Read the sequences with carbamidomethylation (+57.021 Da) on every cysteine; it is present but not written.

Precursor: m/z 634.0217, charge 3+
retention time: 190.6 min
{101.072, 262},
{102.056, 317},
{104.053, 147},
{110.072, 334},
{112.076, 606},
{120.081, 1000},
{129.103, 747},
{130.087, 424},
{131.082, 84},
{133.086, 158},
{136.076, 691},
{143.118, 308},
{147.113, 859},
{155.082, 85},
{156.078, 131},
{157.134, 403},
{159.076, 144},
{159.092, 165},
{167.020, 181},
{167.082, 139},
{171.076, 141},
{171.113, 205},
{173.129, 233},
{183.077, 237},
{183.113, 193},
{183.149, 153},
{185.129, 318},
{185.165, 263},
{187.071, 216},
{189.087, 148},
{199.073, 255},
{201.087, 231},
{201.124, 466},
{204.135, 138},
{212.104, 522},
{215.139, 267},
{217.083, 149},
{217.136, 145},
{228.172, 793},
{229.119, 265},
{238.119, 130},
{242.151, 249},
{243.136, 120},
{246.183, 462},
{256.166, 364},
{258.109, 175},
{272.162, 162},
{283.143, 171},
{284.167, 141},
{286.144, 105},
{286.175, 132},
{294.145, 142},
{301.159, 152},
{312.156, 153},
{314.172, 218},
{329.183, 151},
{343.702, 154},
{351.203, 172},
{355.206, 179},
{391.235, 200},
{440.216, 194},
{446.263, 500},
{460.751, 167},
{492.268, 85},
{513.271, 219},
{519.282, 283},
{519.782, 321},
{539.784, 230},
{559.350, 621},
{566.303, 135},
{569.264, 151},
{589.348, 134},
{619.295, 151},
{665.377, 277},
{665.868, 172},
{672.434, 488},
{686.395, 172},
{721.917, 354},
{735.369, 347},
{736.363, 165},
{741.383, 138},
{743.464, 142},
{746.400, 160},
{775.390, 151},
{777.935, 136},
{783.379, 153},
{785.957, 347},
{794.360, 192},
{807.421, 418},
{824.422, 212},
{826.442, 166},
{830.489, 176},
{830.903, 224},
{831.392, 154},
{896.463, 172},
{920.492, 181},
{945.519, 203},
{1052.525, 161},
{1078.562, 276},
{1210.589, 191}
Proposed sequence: ESIQLRDLDSALLAEVK
Confidence: very strong
Next best: -
Modified residues: none
Chemical formula: C82H142N22O29
Monoisotopic mass: 1899.0313 Da
Explained intensity: 36%
Bond coverage: 12 of 16
Protein match: Macrophage-stimulating protein receptor (MST1R, Q04912)
Residues: 1055-1071
Observed mass: 1899.043 Da
Peaks accounted for: y1 147.113, y2 246.183, y4 446.263, y5 559.350, y6 672.434, y7 743.464, y8 830.489, y9 945.519, y12++ 665.377, y13++ 721.917, y14++ 785.957, b2 217.083, y1-H2O 129.103, y1-NH3 130.087, y2-H2O 228.172, b2-H2O 199.073, b3-H2O 312.156, b4-H2O 440.216, b6-H2O++ 355.206, b7-H2O 824.422, b9-H2O 1052.525, b11-H2O 1210.589, a1 102.056, a2 189.087, internal SAL 272.162, internal LAE 314.172, internal SIQ 329.183, immonium Q 101.072

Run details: The analysed material came from Homo sapiens. Sample conditions: material: colorectal tissue, microdissected cells (FFPE); clinical group: normal mucosa. Enzyme used for proteolysis: trypsin. Tandem mass spectra were obtained by HCD.